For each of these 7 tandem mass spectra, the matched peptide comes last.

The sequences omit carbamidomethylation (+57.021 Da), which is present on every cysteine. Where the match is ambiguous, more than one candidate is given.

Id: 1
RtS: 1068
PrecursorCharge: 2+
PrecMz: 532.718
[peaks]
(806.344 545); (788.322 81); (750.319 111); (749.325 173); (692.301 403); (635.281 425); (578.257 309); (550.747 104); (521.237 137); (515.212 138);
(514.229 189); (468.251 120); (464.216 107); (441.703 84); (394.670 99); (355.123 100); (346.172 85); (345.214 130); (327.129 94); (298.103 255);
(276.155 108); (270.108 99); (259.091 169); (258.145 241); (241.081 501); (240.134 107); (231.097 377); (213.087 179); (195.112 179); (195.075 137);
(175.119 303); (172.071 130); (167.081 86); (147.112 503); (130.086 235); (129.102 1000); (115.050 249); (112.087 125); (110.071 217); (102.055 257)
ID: EEGGGGGGGMEK (prob. 0.99)
PTMs: none
Molecular formula: C40H65N13O19S
Marked peaks: 129.102: y1-H2O | 806.344: y10 | 147.112: y1 | 241.081: b2-H2O | 635.281: y7 | 692.301: y8 | 231.097: a2 | 578.257: y6 | 102.055: a1 | 298.103: b3-H2O | 115.050: int. GG | 258.145: y2-H2O | 130.086: y1-NH3 | 749.325: y9 | 259.091: b2 | 521.237: y5 | 172.071: int. GGG | 276.155: y2 | 464.216: y4 | 355.123: b4-H2O | 394.670: y10-H2O++

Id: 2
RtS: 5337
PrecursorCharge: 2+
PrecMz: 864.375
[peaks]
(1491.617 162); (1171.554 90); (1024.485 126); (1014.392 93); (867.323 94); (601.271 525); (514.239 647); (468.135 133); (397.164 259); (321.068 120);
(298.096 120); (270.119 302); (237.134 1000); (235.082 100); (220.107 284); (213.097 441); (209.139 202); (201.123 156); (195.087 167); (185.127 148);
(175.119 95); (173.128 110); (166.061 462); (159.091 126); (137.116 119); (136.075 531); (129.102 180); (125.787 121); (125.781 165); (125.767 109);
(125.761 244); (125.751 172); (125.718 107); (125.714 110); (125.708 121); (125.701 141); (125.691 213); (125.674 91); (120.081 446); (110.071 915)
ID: VHCCFYFISPFGHG (prob. 0.99)
PTMs: only the fixed ones
Molecular formula: C81H106N20O19S2
Marked peaks: 237.134: b2 | 110.071: H immonium | 514.239: y5 | 136.075: Y immonium | 601.271: y6 | 120.081: F immonium | 213.097: y2 | 270.119: y3 | 397.164: b3 | 209.139: a2 | 195.087: y2-H2O | 1491.617: y12 | 201.123: int. IS | 468.135: int. CCF | 1024.485: y9 | 298.096: int. HC | 321.068: int. CC | 173.128: int. IS-CO | 867.323: b6 | 1014.392: b7 | 1171.554: y10

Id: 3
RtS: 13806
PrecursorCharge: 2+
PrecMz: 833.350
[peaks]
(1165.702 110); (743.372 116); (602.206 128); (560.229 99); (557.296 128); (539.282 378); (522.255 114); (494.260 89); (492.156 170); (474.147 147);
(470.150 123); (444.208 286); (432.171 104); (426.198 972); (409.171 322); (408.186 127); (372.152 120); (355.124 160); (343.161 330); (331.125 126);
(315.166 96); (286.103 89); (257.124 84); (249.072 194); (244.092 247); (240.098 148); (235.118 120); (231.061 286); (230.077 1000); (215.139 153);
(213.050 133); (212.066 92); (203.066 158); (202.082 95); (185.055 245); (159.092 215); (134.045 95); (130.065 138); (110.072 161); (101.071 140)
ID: DNLTLWTSDQQDDD (prob. 0.99)
PTMs: none
Molecular formula: C68H100N18O31
Marked peaks: 230.077: b2 | 426.198: b4-H2O | 539.282: b5-H2O | 343.161: b3 | 444.208: b4 | 231.061: y2-H2O | 244.092: int. DQ | 185.055: int. SD-H2O | 159.092: W immonium | 249.072: y2 | 492.156: y4 | 203.066: int. SD | 215.139: int. LT | 474.147: y4-H2O | 101.071: Q immonium | 213.050: b2-NH3 | 602.206: y5-H2O | 557.296: b5 | 331.125: int. SDQ | 372.152: int. DQQ | 743.372: b6 | 432.171: int. TSDQ | 315.166: a3 | 134.045: y1 | 202.082: a2 | 212.066: b2-H2O | 257.124: int. QQ

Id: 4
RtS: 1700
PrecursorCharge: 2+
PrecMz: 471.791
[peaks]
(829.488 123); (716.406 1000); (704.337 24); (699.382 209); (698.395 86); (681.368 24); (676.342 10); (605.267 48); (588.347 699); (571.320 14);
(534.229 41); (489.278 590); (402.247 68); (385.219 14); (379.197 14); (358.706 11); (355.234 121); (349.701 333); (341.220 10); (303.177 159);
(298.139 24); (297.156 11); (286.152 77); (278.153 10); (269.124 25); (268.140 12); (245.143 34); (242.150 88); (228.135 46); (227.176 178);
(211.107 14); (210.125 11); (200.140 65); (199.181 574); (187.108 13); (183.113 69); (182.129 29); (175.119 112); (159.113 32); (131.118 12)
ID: LLQVSVQR (prob. 0.99)
PTMs: none
Molecular formula: C41H75N13O12
Marked peaks: 716.406: y6 | 588.347: y5 | 489.278: y4 | 199.181: a2 | 349.701: y6-H2O++ | 699.382: y6-NH3 | 227.176: b2 | 303.177: y2 | 829.488: y7 | 355.234: b3 | 175.119: y1 | 242.150: int. LQ | 698.395: y6-H2O | 286.152: y2-NH3 | 402.247: y3 | 200.140: int. QV-CO | 228.135: int. QV | 245.143: y4++ | 159.113: int. VS-CO | 385.219: y3-NH3 | 571.320: y5-NH3 | 187.108: int. VS | 358.706: y6++ | 341.220: int. LQV

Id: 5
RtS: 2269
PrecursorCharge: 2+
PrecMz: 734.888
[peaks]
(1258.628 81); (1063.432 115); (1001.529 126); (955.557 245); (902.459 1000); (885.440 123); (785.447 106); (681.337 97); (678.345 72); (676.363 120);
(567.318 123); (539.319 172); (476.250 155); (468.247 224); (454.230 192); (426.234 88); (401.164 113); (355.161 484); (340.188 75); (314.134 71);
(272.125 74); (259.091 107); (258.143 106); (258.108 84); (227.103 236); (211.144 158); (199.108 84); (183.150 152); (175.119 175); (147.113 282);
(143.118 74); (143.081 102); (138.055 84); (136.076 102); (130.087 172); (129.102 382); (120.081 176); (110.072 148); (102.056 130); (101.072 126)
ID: LPEQVPESISNQK (prob. 0.99)
PTMs: none
Molecular formula: C63H105N17O23
Marked peaks: 902.459: y8 | 355.161: int. PEQ | 129.102: y1-H2O | 147.113: y1 | 227.103: int. PE | 468.247: b4 | 454.230: int. PEQV | 539.319: a5 | 130.087: y1-NH3 | 211.144: b2 | 476.250: y4 | 183.150: a2 | 102.056: E immonium | 101.072: Q immonium | 1001.529: y9 | 885.440: y8-NH3 | 567.318: b5 | 676.363: y6 | 258.143: y2-NH3 | 199.108: int. PE-CO | 258.108: int. EQ | 1258.628: y11 | 340.188: b3 | 678.345: y12++ | 314.134: int. PES

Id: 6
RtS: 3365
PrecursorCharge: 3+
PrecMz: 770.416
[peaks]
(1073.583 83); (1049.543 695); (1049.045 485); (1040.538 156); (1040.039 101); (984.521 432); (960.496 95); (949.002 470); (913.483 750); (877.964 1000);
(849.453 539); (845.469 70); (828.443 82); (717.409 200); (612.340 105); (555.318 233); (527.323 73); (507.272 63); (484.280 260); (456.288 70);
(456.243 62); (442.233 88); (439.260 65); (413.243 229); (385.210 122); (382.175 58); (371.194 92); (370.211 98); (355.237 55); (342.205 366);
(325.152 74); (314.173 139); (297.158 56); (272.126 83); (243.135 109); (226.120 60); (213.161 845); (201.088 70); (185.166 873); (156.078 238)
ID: VLEAAAGPALEDVLDQPLHTLH (prob. 0.99)
PTMs: none
Molecular formula: C103H165N27O33
Marked peaks: 877.964: y16++ | 185.166: a2 | 213.161: b2 | 913.483: y17++ | 1049.543: y20++ isotope | 849.453: y15++ | 1049.045: y20++ | 949.002: y18++ | 984.521: y19++ | 342.205: b3 | 484.280: b5 | 156.078: y1 | 555.318: b6 | 413.243: b4 | 717.409: y6 | 1040.538: y20-NH3++ | 314.173: int. LEA | 385.210: int. LEAA | 243.135: int. LE | 612.340: b7 | 1040.039: y20-H2O++ | 370.211: y3 | 960.496: y8 | 1073.583: y9 | 272.126: int. EAA | 828.443: y7-NH3 | 527.323: a6 | 845.469: y7 | 201.088: int. EA | 456.288: a5 | 507.272: y4 | 226.120: int. QP | 297.158: int. AAGP

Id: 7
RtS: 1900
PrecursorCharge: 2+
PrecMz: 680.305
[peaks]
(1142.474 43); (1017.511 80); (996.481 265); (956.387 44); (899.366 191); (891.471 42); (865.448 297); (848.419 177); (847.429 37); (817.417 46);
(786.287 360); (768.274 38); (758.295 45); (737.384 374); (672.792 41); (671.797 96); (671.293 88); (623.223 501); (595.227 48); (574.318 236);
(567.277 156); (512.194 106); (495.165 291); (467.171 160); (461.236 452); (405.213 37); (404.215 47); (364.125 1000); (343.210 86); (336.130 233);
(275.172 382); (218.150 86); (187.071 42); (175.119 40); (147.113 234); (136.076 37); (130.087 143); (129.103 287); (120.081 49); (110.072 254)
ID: (-17.03)-QDHMQYIGEGAK (prob. 0.99)
PTMs: cyclisation to pyroglutamate on the N-terminus
Molecular formula: C58H86N16O20S
Marked peaks: 364.125: b3 | 623.223: b5 | 461.236: y5 | 275.172: y3 | 737.384: y7 | 786.287: b6 | 865.448: y8 | 495.165: b4 | 129.103: y1-H2O | 996.481: y9 | 110.072: H immonium | 574.318: y6 | 147.113: y1 | 336.130: a3 | 899.366: b7 | 848.419: y8-NH3 | 467.171: a4 | 567.277: y10++ | 130.087: y1-NH3 | 512.194: int. DHMQ | 671.797: p-NH3++ | 671.293: p-H2O++ | 218.150: y2 | 595.227: a5 | 404.215: y4 | 758.295: a6 | 956.387: b8 | 187.071: int. GE | 768.274: b6-H2O | 405.213: int. QYI | 136.076: Y immonium | 847.429: y8-H2O

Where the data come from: Sample origin: Homo sapiens. MS/MS fragmentation: HCD.